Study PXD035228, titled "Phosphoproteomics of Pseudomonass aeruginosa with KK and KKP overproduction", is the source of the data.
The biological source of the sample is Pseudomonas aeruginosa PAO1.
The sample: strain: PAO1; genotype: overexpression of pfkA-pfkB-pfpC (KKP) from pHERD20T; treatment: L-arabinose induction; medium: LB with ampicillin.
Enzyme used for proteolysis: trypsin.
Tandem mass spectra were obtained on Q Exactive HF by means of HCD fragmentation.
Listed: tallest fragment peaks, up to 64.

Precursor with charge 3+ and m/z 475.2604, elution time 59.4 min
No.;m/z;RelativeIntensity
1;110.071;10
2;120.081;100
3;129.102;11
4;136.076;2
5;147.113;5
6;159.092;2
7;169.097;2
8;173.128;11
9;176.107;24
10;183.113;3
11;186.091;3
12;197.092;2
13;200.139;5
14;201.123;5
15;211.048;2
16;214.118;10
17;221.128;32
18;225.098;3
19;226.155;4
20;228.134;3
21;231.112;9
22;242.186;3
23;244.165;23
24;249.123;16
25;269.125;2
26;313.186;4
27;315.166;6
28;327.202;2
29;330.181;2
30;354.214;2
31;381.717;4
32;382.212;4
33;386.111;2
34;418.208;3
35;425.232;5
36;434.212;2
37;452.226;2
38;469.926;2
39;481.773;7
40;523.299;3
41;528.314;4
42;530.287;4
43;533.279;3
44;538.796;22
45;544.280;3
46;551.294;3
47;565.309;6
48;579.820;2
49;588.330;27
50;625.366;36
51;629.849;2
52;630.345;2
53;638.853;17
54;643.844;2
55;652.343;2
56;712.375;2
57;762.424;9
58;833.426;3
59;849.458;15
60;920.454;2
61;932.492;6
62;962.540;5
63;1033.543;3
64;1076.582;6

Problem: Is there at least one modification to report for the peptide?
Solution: The answer is no.

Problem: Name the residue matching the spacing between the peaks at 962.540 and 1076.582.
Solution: Observed 114.042, residue mass 114.043, matched to asparagine (N).

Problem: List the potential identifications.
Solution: FTVNLSHPGNLPK - 99%

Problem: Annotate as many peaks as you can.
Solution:
ion	m/z
imm. H	110.07
imm. F	120.08
y1-H2O	129.10
y1	147.11
internal-TV-CO	173.13
internal-TV-H2O	183.11
internal-NL-CO	200.14
internal-TV	201.12
internal-VN	214.12
a2	221.13
internal-SH	225.10
y2-H2O	226.16
internal-NL	228.13
b2-H2O	231.11
y2	244.17
b2	249.12
internal-PGN	269.13
y6++	313.19
internal-TVN	315.17
internal-VNL	327.20
b3-H2O	330.18
y7++	381.72
y8++	425.23
internal-NLSH	452.23
y9++	481.77
y5	528.31
y10-NH3++	530.29
y10++	538.80
y11-NH3++	579.82
y11++	588.33
y6	625.37
y12-H2O++	629.85
y12-NH3++	630.35
y12++	638.85
y7	762.42
y8	849.46
y9	962.54
y10	1076.58

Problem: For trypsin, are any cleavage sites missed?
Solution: No missed cleavages.